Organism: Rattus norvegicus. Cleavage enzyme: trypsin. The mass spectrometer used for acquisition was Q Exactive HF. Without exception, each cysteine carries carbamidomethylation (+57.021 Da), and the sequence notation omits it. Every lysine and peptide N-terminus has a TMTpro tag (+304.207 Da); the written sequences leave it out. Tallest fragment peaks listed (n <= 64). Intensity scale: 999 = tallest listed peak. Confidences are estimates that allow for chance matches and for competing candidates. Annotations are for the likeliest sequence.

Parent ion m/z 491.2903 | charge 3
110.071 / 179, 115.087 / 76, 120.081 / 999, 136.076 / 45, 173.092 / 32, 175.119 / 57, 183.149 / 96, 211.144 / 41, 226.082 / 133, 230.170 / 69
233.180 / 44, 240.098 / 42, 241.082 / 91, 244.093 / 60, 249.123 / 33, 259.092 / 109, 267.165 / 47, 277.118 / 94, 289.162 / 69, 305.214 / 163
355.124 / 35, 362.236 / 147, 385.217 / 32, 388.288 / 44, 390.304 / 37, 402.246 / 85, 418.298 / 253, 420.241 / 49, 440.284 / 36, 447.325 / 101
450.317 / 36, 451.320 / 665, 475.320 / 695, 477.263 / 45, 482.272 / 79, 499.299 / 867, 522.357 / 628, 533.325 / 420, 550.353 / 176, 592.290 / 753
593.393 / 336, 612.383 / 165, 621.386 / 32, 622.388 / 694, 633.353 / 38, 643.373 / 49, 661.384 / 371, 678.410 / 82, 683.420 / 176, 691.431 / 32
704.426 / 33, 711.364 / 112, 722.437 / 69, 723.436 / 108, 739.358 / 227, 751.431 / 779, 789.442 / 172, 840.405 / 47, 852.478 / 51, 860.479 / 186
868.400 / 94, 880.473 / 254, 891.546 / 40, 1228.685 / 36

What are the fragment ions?
175.119 -> y1 | 289.162 -> y3 | 402.246 -> y4 | 499.299 -> y5 | 612.383 -> y6 | 683.420 -> y7 | 418.298 -> b1 | 533.325 -> b2 | 661.384 -> b3 | 789.442 -> b4 | 860.479 -> b5 | 385.217 -> y4-17 | 482.272 -> y5-17 | 643.373 -> b3-18 | 390.304 -> a1 | 305.214 -> cleaved tag

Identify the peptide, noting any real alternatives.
{"LDQQALPLGGR": "very strong, 99%"}

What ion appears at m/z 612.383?
That peak, m/z 612.383, is y6: the last 6 residues (LPLGGR), charge 1+.

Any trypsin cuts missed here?
Missed cleavages: none.